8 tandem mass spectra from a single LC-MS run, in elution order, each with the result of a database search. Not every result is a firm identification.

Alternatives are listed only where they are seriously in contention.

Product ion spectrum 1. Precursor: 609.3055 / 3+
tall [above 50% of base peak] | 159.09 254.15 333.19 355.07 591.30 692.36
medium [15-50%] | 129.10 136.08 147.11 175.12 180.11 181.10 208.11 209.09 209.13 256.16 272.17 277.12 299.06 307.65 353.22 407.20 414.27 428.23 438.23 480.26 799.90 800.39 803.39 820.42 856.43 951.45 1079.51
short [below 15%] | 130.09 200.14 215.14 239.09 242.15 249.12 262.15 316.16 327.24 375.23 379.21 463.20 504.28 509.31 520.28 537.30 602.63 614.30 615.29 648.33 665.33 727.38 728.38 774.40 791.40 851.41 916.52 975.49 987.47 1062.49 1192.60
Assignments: y1 (175.12), b2-18 (208.11), b2-17 (209.09), internal IQ (242.15), y2 (262.15), b6-18(2+) (307.65), y3 (375.23), internal HIQ (379.21), internal PATH (407.20), b8-18(2+) (428.23), internal THIQ (480.26), y4 (504.28), internal PATHI (520.28), parent-18(3+) (602.63), b6-18 (614.30), b6-17 (615.29), y11(2+) (665.33), y6 (692.36), b7-18 (727.38), b7-17 (728.38), y14-17(2+) (791.40), y14(2+) (799.90), y7-17 (803.39), y7 (820.42), b8-17 (856.43), y8 (951.45), b9-17 (987.47), y9-17 (1062.49), y9 (1079.51), y10 (1192.60)
Proposed peptide: QPPATHIQMQTSELSR with an M+2 precursor
P(correct): 98%
Mods: none
Calculated monoisotopic mass: 1822.8996 Da
Protein match: Similar to RIKEN cDNA 2310042D19 (Perm1, A6IUW7)

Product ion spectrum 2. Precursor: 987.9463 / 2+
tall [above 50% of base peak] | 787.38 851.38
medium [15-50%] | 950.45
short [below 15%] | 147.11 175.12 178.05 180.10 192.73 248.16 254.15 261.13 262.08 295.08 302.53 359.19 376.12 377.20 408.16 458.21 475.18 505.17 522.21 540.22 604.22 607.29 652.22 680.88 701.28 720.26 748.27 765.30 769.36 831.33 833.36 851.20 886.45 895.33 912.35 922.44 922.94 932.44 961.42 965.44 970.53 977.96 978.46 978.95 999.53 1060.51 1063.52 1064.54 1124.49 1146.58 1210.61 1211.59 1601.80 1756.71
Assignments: y1 (147.11), y2 (248.16), internal MM[Dioxidation] (295.08), y3-18 (359.19), y3 (377.20), b3 (408.16), internal PM[Oxidation]TE (475.18), b4-17 (505.17), b4 (522.21), internal PM[Oxidation]TEE (604.22), y5 (607.29), b6-17 (748.27), b6 (765.30), y7-64 (787.38), y7-18 (833.36), y7 (851.38), y8-64 (886.45), b7-17 (895.33), b7 (912.35), y8-18 (932.44), y8 (950.45), parent-18(2+) (978.95), y9-64 (999.53), y9 (1063.52), b9 (1124.49), y10 (1210.61)
Proposed peptide: LMM[Dioxidation]NNEFIVPM[Oxidation]TEETK
P(correct): 65%
Other contenders: LM[Dioxidation]MNNEFIVPM[Oxidation]TEETK (20%)

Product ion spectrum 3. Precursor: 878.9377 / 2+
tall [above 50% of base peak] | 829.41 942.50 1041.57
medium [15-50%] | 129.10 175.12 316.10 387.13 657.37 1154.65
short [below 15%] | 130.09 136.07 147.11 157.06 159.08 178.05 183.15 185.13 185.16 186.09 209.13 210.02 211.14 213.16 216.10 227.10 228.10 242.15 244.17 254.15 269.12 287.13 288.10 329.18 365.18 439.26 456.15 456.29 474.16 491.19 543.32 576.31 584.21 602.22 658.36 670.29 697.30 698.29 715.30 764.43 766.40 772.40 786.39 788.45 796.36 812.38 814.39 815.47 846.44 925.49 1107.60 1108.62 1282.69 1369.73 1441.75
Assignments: internal AS (159.08), y1 (175.12), internal AL (185.13), internal LV-28 (185.16), internal LV (213.16), internal SQ (216.10), internal QL (242.15), internal ASQ-18 (269.12), internal ASQ (287.13), a2 (288.10), b2 (316.10), internal SQL (329.18), b3 (387.13), y4-17 (439.26), b4-18 (456.15), y4 (456.29), b4 (474.16), y5 (543.32), b5-18 (584.21), b5 (602.22), y6 (657.37), b6-18 (697.30), b6 (715.30), y7 (772.40), b7-18 (796.36), y8-17 (812.38), y8 (829.41), y9 (942.50), y10 (1041.57), y11 (1154.65), y13 (1369.73)
Proposed peptide: SC[Nethylmaleimide]ASQLVLGDNSPALR with an M+1 precursor
P(correct): 99%
Mods: N-ethylmaleimide on C2
Calculated monoisotopic mass: 1754.8621 Da
Protein match: Aspartate aminotransferase, cytoplasmic (Got1, P13221)

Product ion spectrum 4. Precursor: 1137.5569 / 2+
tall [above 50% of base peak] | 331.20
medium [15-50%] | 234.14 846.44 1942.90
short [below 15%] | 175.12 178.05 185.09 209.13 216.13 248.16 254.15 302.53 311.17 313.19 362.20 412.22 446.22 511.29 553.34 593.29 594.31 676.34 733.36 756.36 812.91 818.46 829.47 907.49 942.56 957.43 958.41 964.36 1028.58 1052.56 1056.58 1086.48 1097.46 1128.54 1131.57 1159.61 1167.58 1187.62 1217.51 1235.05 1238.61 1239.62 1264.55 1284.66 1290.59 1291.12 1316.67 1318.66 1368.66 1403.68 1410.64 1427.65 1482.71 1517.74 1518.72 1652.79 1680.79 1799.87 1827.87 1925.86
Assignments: internal PS (185.09), y2-18 (216.13), y2 (234.14), y3-18 (313.19), y3 (331.20), y4 (446.22), y5 (593.29), b10(2+) (594.31), b5 (676.34), b6 (733.36), y6 (756.36), a7 (818.46), b7 (846.44), y8 (957.43), a9 (1028.58), b9 (1056.58), y9 (1086.48), parent-17(2+) (1128.54), b10 (1187.62), y10 (1217.51), b11 (1316.67), b12 (1403.68), y12-17 (1410.64), y12 (1427.65), b13 (1517.74), b14 (1680.79), a15 (1799.87), b15 (1827.87), b16-17 (1925.86), b16 (1942.90)
Proposed peptide: YRELNGLPIMESNYFDPSK with an M+1 precursor
P(correct): 99%
Mods: none
Calculated monoisotopic mass: 2272.0834 Da
Protein match: NADH dehydrogenase [ubiquinone] 1 beta subcomplex subunit 11, mitochondrial (Ndufb11, A6JZT7)

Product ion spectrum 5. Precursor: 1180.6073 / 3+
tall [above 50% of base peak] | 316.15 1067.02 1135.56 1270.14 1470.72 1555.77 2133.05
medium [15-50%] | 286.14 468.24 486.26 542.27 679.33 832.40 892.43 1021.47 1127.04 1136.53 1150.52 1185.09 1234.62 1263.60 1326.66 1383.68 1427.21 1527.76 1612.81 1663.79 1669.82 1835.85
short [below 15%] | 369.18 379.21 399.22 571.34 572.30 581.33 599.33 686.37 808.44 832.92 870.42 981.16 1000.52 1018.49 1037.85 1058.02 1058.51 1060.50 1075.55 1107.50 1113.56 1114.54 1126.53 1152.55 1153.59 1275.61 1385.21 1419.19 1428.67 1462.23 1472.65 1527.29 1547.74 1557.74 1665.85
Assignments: internal DLG (286.14), b3 (316.15), y3 (379.21), internal DLGL (399.22), b5-18 (468.24), b5 (486.26), y4 (542.27), a6 (571.34), b6-18 (581.33), b6 (599.33), y5 (679.33), b7 (686.37), y14(2+) (832.40), b9-17 (870.42), y7 (892.43), b10 (1000.52), y18(2+) (1018.49), y8 (1021.47), y19-18(2+) (1058.02), y19-17(2+) (1058.51), y19(2+) (1067.02), y20-18(2+) (1126.53), y20-17(2+) (1127.04), y20(2+) (1135.56), y9 (1150.52), b12-17 (1153.59), y21(2+) (1185.09), y22(2+) (1234.62), y10 (1263.60), y23(2+) (1270.14), y24(2+) (1326.66), y25(2+) (1383.68), y26(2+) (1427.21), y27-17(2+) (1462.23), y27(2+) (1470.72), y28(2+) (1527.29), y29(2+) (1555.77), y14 (1663.79), y31(2+) (1669.82), y16 (1835.85), y19 (2133.05)
Proposed peptide: TVDLGLSSNIAVVHPSLGDSANKLEENVHYFGR with an M+1 precursor
P(correct): 99%
Mods: none
Calculated monoisotopic mass: 3537.7852 Da

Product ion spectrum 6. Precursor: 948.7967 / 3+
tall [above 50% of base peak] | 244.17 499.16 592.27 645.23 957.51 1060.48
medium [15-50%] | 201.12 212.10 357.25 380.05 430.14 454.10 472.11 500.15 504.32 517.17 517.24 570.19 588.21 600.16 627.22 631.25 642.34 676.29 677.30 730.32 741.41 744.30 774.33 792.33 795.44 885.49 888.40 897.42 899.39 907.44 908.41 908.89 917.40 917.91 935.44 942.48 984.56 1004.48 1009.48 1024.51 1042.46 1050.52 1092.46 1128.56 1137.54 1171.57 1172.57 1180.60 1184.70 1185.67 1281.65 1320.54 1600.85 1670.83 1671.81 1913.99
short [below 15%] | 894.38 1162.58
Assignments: internal VT (201.12), y2 (244.17), y3 (357.25), b3 (430.14), b4-18 (499.16), b4 (517.17), b5-18 (570.19), b5 (588.21), b6-18 (627.22), internal PSESTE (631.25), b6 (645.23), b7 (744.30), y8 (885.49), y18(2+) (957.51), y9 (984.56), y20(2+) (1050.52), y22(2+) (1128.56), y11 (1184.70), y15 (1600.85), y18 (1913.99)
Proposed peptide: C[Nethylmaleimide]SNSAGVGEPSESTEVTVVGDKLDIPK with an M+1 precursor
P(correct): 90%
Mods: N-ethylmaleimide on C1
Calculated monoisotopic mass: 2842.3542 Da
Protein match: Myomesin-1 (Myom1, A0A8I6GBP8)

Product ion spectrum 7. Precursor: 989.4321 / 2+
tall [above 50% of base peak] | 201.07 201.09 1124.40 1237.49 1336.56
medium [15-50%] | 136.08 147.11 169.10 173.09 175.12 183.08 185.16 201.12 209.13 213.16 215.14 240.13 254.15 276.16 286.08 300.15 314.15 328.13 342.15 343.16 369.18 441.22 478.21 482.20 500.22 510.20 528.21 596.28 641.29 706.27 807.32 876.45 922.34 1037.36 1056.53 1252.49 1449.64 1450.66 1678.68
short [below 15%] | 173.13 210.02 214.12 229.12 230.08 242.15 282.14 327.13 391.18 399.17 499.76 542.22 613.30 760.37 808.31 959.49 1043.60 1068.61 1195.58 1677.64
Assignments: y1 (147.11), a2 (173.09), internal LS-28 (173.13), b2-18 (183.08), internal IV-28 (185.16), b2 (201.09), internal LS (201.12), internal IV (213.16), y2 (276.16), b3-18 (282.14), b3 (300.15), internal C[Nethylmaleimide]I-28 (314.15), internal VC[Nethylmaleimide] (328.13), internal C[Nethylmaleimide]I (342.15), y3 (391.18), internal AVC[Nethylmaleimide] (399.17), internal VC[Nethylmaleimide]I (441.22), y4 (478.21), a4 (500.22), b4-18 (510.20), b4 (528.21), a5 (613.30), b5 (641.29), y5 (706.27), y6 (807.32), y7 (922.34), y8 (1037.36), y9 (1124.40), y10 (1237.49), y11 (1336.56), y12 (1449.64)
Proposed peptide: EAVC[Nethylmaleimide]IVLSDDTC[Nethylmaleimide]SDEK with an M+1 precursor
P(correct): 99%
Mods: N-ethylmaleimide on C4 and N-ethylmaleimide on C12
Calculated monoisotopic mass: 1975.8391 Da
Protein match: Transitional endoplasmic reticulum ATPase (Vcp, P46462)

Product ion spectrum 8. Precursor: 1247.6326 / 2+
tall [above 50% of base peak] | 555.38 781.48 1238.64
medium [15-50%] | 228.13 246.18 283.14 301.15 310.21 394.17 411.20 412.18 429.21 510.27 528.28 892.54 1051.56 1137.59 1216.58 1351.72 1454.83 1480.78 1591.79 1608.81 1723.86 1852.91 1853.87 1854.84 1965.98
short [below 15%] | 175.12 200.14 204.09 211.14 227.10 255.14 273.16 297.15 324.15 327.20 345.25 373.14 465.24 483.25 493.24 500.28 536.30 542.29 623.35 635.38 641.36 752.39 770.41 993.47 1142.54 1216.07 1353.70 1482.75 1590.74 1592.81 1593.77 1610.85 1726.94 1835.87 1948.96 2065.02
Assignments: internal VQ-28 (200.14), internal PL (211.14), internal PE (227.10), internal VQ (228.13), y2 (246.18), a4 (273.16), b4-18 (283.14), b4 (301.15), internal PLV (310.21), internal PEP (324.15), internal VQV (327.20), y3 (345.25), internal EDQ (373.14), b5-18 (411.20), b5-17 (412.18), b5 (429.21), a6 (500.28), b6-18 (510.27), b6 (528.28), internal PEPLV (536.30), y5 (555.38), b7-18 (623.35), b7 (641.36), b8-18 (752.39), b8 (770.41), y7 (781.48), y9 (1137.59), b11 (1142.54), y10 (1238.64), y11 (1351.72), y12 (1480.78), y13-17 (1591.79), y13 (1608.81), y14 (1723.86), y15-17 (1835.87), y15 (1852.91), y16-17 (1948.96), y16 (1965.98), y17 (2065.02)
Proposed peptide: GGSVQVLEDQELTC[Nethylmaleimide]QPEPLVVK with an M+1 precursor
P(correct): 99%
Mods: N-ethylmaleimide on C14
Calculated monoisotopic mass: 2492.2469 Da
Protein match: Methanethiol oxidase (Selenbp1, Q8VIF7)

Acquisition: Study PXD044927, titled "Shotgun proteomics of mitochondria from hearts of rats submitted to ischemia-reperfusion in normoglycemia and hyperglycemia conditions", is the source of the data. Species sampled: Rattus norvegicus. The peptides result from digestion with trypsin. Spectrometer: Q Exactive HF.